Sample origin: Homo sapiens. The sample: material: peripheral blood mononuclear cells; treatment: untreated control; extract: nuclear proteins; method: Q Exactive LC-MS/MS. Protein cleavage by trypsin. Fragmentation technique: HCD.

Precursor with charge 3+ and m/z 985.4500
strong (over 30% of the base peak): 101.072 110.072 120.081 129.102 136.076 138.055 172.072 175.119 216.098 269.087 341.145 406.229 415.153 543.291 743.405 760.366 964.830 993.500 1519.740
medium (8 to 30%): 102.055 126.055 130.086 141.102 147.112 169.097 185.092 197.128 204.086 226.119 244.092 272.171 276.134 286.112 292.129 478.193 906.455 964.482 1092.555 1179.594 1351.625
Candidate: NGNELSDFQTN(+0.98)VDPAGDSVSYSIHSTAK (prob. 0.45); or NGNELSDFQ(+0.98)TNVDPAGDSVSYSIHSTAK (prob. 0.25); or NGNELSDFQTNVDPAGDSVSYSIHSTAK isolated at M+1 (prob. 0.20)
From protein: Signal-regulatory protein beta-1 isoform 3 (SIRPB1, Q5TFQ8) | Neutral mass: 2953.328 Da
Assigned peaks for the leading candidate:
129.102,y(1)-H2O
120.081,imm F
136.076,imm Y
341.145,internal DPAG
993.500,y(9)
543.291,y(5)
415.153,b(4)
110.072,imm H
760.366,y(15)++
1519.740,y(15)
743.405,y(7)
269.087,b(3)-NH3
216.098,internal NE-CO
406.229,y(4)
172.072,b(2)
101.072,imm Q
226.119,internal PAG
244.092,internal NE
286.112,b(3)
147.112,y(1)
906.455,y(8)
169.097,internal PA
1179.594,y(11)
130.086,y(1)-NH3
141.102,internal PA-CO
478.193,internal SDFQ
276.134,internal FQ
1092.555,y(10)
1351.625,y(13)
102.055,imm E